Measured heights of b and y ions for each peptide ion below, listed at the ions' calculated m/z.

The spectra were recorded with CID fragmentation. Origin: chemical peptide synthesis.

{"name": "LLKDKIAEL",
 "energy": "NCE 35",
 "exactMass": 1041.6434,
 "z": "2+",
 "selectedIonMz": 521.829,
 "data": [[465.2870, 100, "y8++"], [408.7449, 47, "y7++"], [816.4825, 39, "y7"], [456.2816, 37, "b8++"], [688.3876, 23, "y6"], [782.5134, 14, "b7"], [227.1754, 8, "b2"], [470.2973, 6, "b4"], [711.4763, 6, "b6"], [911.5560, 6, "b8"], [573.3607, 4, "y5"], [261.1445, 3, "y2"], [391.7604, 3, "b7++"], [929.5666, 3, "y8"], [287.1840, 2, "y5++"], [332.1816, 2, "y3"], [355.2704, 2, "b3"], [356.2418, 2, "b6++"], [598.3923, 2, "b5"], [445.2657, 1, "y4"]]}

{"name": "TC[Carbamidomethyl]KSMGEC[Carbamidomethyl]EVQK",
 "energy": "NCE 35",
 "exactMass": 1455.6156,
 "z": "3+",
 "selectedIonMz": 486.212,
 "data": [[598.2759, 100, "y10++"], [678.2913, 49, "y11++"], [663.3130, 44, "y5"], [655.7623, 39, "b11++"], [503.2824, 17, "y4"], [332.1602, 15, "y5++"], [397.6622, 15, "b7++"], [262.0856, 12, "b2"], [374.2398, 12, "y3"], [542.1989, 10, "b9++"], [849.3771, 10, "y7"], [147.1128, 7, "y1"], [477.2126, 7, "b4"], [591.7330, 7, "b10++"], [608.2531, 7, "b5"], [665.2745, 7, "b6"], [794.3171, 7, "b7"], [333.1409, 5, "b6++"], [425.1922, 5, "y7++"], [477.6775, 5, "b8++"], [792.3557, 5, "y6"], [275.1714, 2, "y2"], [390.1806, 2, "b3"], [534.2285, 2, "y9++"]]}

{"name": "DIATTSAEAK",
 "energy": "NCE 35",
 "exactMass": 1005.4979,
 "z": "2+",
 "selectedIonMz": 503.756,
 "data": [[778.3941, 100, "y8"], [229.1183, 30, "b2"], [707.3570, 30, "y7"], [606.3093, 19, "y6"], [300.1554, 11, "b3"], [401.2031, 10, "b4"], [418.2296, 5, "y4"], [218.1499, 3, "y2"], [589.2828, 3, "b6"], [789.3625, 3, "b8"], [347.1925, 2, "y3"], [389.7007, 2, "y8++"], [446.2427, 2, "y9++"], [860.3996, 2, "b9"], [660.3199, 1, "b7"]]}

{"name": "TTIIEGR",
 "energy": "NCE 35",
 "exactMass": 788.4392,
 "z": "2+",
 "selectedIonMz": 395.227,
 "data": [[587.3511, 100, "y5"], [474.2671, 57, "y4"], [203.1026, 39, "b2"], [175.1190, 18, "y1"], [361.1830, 18, "y3"], [294.1792, 14, "y5++"], [316.1867, 8, "b3"], [232.1404, 7, "y2"], [429.2708, 7, "b4"], [344.7030, 3, "y6++"], [558.3134, 3, "b5"]]}

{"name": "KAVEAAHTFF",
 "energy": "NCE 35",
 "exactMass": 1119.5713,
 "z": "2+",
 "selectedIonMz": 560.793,
 "data": [[478.2534, 100, "b9++"], [404.7192, 46, "b8++"], [808.4312, 33, "b8"], [707.3835, 28, "b7"], [992.4836, 21, "y9"], [313.1547, 20, "y2"], [354.1954, 11, "b7++"], [921.4465, 11, "y8"], [693.3355, 10, "y6"], [822.3781, 9, "y7"], [570.3246, 8, "b6"], [428.2504, 7, "b4"], [414.2024, 6, "y3"], [461.2269, 6, "y8++"], [622.2984, 6, "y5"], [499.2875, 5, "b5"], [200.1394, 3, "b2"], [299.2078, 3, "b3"], [955.4996, 3, "b9"], [166.0863, 2, "y1"], [411.6927, 2, "y7++"]]}

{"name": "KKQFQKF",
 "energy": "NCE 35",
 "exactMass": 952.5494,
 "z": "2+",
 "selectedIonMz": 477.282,
 "data": [[394.7425, 100, "b6++"], [660.3828, 15, "b5"], [697.3668, 11, "y5"], [413.2345, 10, "y6++"], [294.1812, 9, "y2"], [569.3082, 8, "y4"], [385.2558, 7, "b3"], [532.3242, 5, "b4"], [166.0863, 4, "y1"], [422.2398, 4, "y3"], [825.4617, 4, "y6"], [257.1972, 3, "b2"], [330.6950, 3, "b5++"], [788.4777, 3, "b6"]]}